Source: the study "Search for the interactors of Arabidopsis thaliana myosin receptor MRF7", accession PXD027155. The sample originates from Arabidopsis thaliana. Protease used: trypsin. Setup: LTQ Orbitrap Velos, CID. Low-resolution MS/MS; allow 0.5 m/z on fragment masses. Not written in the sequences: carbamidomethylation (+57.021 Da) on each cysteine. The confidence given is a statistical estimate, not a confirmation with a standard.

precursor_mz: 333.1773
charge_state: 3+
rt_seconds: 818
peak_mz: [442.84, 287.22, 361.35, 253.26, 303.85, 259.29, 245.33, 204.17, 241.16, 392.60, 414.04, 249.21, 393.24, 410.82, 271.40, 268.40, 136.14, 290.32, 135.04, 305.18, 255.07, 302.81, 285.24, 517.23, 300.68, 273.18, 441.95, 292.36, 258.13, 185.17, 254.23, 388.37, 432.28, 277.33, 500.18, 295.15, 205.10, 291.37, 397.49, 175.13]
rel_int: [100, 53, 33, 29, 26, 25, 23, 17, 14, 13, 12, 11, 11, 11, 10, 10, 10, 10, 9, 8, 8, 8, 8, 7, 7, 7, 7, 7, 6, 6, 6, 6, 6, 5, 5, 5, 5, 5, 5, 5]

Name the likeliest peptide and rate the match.
IYDVGM[+15.9949]KR (secure, 99%)

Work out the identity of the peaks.
Y immonium = 136.14; y1 = 175.13; a2 = 249.21; b2 = 277.33; y2-H2O = 285.24; y5 2+ = 303.85; y6 2+ = 361.35; y3-H2O = 432.28; y7 2+ = 442.84